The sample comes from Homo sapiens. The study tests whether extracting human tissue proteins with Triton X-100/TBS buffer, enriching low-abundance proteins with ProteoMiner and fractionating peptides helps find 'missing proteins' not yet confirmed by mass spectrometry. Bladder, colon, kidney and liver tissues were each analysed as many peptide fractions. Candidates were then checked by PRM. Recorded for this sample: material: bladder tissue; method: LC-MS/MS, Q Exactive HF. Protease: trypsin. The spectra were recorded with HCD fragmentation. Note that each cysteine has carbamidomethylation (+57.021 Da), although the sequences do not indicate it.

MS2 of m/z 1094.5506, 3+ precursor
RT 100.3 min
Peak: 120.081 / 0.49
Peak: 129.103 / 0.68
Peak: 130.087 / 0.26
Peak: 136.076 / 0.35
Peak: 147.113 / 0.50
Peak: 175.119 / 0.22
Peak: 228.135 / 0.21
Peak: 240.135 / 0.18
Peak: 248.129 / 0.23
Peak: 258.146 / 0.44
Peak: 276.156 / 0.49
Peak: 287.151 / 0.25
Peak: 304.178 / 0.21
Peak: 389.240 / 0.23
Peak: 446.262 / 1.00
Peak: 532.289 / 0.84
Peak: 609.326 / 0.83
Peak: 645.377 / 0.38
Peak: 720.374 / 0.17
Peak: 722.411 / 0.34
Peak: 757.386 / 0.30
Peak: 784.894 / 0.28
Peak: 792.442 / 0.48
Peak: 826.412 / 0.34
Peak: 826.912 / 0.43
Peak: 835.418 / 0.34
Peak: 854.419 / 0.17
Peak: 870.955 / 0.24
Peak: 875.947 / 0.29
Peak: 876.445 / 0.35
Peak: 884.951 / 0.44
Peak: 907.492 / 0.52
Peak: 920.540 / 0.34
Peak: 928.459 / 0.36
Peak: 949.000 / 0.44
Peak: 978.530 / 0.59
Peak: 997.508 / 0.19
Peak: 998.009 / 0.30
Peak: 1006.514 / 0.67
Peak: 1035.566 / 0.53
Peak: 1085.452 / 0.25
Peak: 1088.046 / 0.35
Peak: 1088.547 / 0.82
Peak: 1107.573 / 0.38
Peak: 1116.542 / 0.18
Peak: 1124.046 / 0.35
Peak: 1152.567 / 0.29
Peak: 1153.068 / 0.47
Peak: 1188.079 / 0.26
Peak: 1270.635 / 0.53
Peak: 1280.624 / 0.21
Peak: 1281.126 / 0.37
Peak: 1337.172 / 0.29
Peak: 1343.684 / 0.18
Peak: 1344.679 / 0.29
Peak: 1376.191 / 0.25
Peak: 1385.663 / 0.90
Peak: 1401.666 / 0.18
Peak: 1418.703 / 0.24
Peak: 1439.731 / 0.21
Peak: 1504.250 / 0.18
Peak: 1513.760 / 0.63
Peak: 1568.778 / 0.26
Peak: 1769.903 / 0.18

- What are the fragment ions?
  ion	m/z
Imm-F	120.08
y1-H2O	129.10
y1-NH3	130.09
Imm-Y	136.08
y1	147.11
y2-H2O	258.15
y2	276.16
b2-NH3	287.15
b2	304.18
y3	389.24
y4	446.26
b4	532.29
y5	609.33
b5	645.38
b11++	720.37
y6	722.41
y13++	757.39
b12++	784.89
b6	792.44
b13-H2O++	826.41
b13-NH3++	826.91
b13++	835.42
b14-H2O++	875.95
b14-NH3++	876.45
b14++	884.95
y8	907.49
b7	920.54
b15++	949.00
y9	978.53
b16-H2O++	997.51
b16-NH3++	998.01
b16++	1006.51
b8	1035.57
b17++	1088.05
parent-H2O+++	1088.55
y10	1107.57
y19++	1124.05
b18++	1152.57
b18++ iso1	1153.07
b19++	1188.08
y11	1270.64
b21++	1280.62
b21++ iso1	1281.13
b22++	1337.17
y12	1385.66
b23++	1418.70
b11	1439.73
y13	1513.76
b12	1568.78

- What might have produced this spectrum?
  FRLDIFKDFQEETVKDYEAGQLYGLEK
Probability correct: 0.99

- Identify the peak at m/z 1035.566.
  Ion: b8. m/z: 1035.566. Corresponds to the first 8 residues (FRLDIFKD), charge 1+.